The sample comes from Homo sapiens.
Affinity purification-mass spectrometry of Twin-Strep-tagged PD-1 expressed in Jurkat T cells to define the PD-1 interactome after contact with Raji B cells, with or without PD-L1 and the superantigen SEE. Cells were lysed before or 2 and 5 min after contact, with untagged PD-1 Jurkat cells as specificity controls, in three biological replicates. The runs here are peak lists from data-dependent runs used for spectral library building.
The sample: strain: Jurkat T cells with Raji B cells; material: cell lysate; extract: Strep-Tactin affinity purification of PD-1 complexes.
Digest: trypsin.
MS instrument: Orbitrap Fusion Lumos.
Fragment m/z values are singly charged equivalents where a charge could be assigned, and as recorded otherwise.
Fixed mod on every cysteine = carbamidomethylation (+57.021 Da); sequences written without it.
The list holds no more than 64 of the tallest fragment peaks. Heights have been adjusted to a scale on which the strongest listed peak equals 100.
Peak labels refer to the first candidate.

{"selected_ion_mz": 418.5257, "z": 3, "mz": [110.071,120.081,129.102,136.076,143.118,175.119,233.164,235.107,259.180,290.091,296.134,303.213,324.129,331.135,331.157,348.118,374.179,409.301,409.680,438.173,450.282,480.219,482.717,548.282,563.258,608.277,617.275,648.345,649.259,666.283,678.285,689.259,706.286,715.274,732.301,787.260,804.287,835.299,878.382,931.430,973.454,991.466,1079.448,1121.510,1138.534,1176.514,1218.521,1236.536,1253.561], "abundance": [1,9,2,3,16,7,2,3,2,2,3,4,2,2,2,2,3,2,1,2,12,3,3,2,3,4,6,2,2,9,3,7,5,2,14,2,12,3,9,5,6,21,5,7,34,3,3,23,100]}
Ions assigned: 120.081 immonium F | 175.119 y1 | 235.107 a2 | 303.213 y2 | 331.157 y7³⁺ | 450.282 y3 | 787.260 b6-NH3 | 804.287 b6 | 878.382 y6 | 973.454 y7-H2O | 991.466 y7 | 1079.448 b8 | 1121.510 y8-NH3 | 1138.534 y8 | 1253.561 precursor
Interpretation: DFLFQDFKR and a calcium ion in place of two protons (+37.947 Da), position not fixed by the fragments (prob. 90%)
Taxon: Homo sapiens